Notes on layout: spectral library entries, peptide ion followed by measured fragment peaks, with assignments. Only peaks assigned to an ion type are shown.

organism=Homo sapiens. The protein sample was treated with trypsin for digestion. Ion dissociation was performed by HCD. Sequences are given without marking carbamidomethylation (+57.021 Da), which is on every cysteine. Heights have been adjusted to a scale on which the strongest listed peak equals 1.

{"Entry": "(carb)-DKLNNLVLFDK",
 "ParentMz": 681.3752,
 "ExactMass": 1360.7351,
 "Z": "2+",
 "mass_to_charge": [120.081, 129.102, 130.086, 147.113, 228.134, 229.093, 244.129, 262.140, 270.108, 287.135, 327.201, 342.178, 376.185, 400.220, 409.210, 441.245, 455.260, 522.293, 621.360, 734.447, 848.481, 849.479, 962.535, 1075.610],
 "relInt": [0.47, 0.69, 0.25, 0.68, 0.37, 0.24, 0.12, 0.88, 1.00, 0.60, 0.11, 0.51, 0.08, 0.10, 0.72, 0.26, 0.08, 0.87, 0.41, 0.11, 0.11, 0.11, 0.48, 0.31],
 "assignment": ["F immonium", "y1-H2O", "y1-NH3", "y1", "internal-LN", "internal-NN", "y2-H2O", "y2", "b2-NH3", "b2", "internal-NLV", "internal-LNN", "internal-LFD", "b3", "y3", "internal-NNLV", "internal-LNNL", "y4", "y5", "y6", "y7", "y7 isotope", "y8", "y9"]}
Probability correct: 0.98

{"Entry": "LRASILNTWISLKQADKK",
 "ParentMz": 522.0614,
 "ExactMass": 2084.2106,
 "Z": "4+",
 "mass_to_charge": [129.103, 130.087, 147.113, 159.092, 187.108, 216.097, 253.166, 257.199, 260.140, 270.192, 275.208, 288.135, 400.267, 410.251, 428.262, 443.224, 459.274, 461.276, 513.352, 515.817, 541.347, 571.316, 572.312, 589.330, 608.859, 654.431, 659.382, 707.396, 707.893, 717.420, 768.473, 917.543, 1030.623],
 "relInt": [0.40, 0.09, 0.15, 0.25, 0.18, 0.04, 0.07, 0.05, 0.05, 0.04, 0.33, 0.10, 0.05, 0.06, 0.32, 0.08, 0.09, 0.06, 0.48, 0.14, 1.00, 0.06, 0.07, 0.08, 0.10, 0.27, 0.09, 0.08, 0.12, 0.11, 0.15, 0.22, 0.09],
 "assignment": ["y1-H2O", "y1-NH3", "y1", "W immonium", "y3-NH3^2", "internal-NT", "b2-NH3", "y2-H2O", "internal-TW-CO", "b2", "y2", "internal-TW", "a4", "b4-H2O", "b4", "internal-KQAD", "y8^2", "y4", "a5", "y9^2", "b5", "y5-H2O", "y5-NH3", "y5", "y10^2", "b6", "y11^2", "y12-H2O^2", "y12-NH3^2", "y6", "b7", "y8", "y9"]}
Probability correct: 0.99